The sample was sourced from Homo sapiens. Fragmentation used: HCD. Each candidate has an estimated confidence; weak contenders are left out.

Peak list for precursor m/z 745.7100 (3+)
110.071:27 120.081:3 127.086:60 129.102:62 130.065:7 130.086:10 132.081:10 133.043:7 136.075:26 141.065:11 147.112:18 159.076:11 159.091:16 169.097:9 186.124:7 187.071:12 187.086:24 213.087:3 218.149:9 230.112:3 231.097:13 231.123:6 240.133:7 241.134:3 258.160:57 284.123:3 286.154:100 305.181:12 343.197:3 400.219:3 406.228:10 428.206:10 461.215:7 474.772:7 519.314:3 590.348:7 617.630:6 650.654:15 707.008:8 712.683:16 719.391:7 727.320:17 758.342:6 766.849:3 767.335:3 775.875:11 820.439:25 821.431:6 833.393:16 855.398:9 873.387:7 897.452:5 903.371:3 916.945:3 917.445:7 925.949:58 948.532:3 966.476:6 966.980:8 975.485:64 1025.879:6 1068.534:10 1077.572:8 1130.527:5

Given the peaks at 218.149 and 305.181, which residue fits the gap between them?
A difference of 87.032 is observed; it matches serine (S), residue mass 87.032.

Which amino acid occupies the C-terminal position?
Lysine (K)

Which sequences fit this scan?
VWVGKDSQEEEKTEALTSAK
Match confidence: 99%

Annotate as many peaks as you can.
129.102 [y1-H2O]; 130.086 [y1-NH3]; 141.065 [internal-SA-H2O]; 147.112 [y1]; 159.076 [internal-SA]; 159.091 [Imm-W]; 186.124 [internal-GK]; 213.087 [internal-TE-H2O]; 218.149 [y2]; 231.097 [internal-TE]; 258.160 [a2]; 286.154 [b2]; 305.181 [y3]; 400.219 [internal-VGKD]; 406.228 [y4]; 474.772 [y9++]; 519.314 [y5]; 590.348 [y6]; 650.654 [y18+++]; 712.683 [y19+++]; 719.391 [y7]; 775.875 [y14++]; 820.439 [y8]; 833.393 [y15++]; 916.945 [y17-H2O++]; 917.445 [y17-NH3++]; 925.949 [y17++]; 948.532 [y9]; 966.476 [y18-H2O++]; 966.980 [y18-NH3++]; 975.485 [y18++]; 1068.534 [y19++]; 1077.572 [y10]